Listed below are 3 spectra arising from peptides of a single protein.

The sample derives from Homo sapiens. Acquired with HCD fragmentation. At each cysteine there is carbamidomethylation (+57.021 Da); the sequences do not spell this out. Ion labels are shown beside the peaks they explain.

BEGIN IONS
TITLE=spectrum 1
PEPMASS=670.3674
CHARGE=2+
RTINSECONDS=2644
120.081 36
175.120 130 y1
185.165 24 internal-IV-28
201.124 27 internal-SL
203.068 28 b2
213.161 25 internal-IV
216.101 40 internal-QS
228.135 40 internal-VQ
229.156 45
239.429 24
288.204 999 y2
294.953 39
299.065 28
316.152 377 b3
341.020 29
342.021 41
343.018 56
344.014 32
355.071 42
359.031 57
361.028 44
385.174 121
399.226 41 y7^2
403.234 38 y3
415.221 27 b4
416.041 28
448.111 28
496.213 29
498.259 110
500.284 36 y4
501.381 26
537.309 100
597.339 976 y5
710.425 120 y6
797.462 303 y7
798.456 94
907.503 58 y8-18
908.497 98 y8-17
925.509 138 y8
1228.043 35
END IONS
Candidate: SDIVQSLPPDLR, 0.99

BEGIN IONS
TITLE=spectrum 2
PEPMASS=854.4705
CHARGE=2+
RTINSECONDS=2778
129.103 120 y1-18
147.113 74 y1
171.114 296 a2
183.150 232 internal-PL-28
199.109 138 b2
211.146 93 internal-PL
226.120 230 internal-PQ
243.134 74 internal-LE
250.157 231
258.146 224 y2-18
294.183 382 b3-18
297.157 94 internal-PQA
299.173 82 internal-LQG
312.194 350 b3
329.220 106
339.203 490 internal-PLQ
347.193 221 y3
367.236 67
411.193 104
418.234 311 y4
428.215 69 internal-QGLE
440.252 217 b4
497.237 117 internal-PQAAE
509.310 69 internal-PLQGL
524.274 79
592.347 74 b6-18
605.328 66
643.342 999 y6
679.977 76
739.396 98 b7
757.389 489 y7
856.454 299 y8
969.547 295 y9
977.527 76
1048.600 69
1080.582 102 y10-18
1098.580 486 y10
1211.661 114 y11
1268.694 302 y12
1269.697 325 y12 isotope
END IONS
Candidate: TPLQGLEIVNPQAAEK, 0.99

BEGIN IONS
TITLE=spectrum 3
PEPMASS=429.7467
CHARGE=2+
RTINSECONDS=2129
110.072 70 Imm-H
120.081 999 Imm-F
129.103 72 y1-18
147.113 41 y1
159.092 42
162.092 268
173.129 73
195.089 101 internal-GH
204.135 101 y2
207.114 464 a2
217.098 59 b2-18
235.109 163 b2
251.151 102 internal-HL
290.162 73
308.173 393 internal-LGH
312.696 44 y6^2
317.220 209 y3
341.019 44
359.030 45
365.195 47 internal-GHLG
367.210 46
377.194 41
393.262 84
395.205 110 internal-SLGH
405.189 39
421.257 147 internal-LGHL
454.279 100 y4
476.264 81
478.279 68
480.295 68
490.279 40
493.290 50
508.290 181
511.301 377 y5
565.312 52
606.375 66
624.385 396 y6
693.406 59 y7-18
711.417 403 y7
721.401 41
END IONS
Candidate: FSLGHLGK, 0.99

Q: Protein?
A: U4/U6 small nuclear ribonucleoprotein Prp31 (PRPF31, Q8WWY3).

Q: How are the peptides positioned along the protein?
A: SDIVQSLPPDLR (277-288), FSLGHLGK (394-401), TPLQGLEIVNPQAAEK (455-470).

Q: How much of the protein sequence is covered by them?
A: The sequence coverage is 36 of 499 residues, equal to 7%.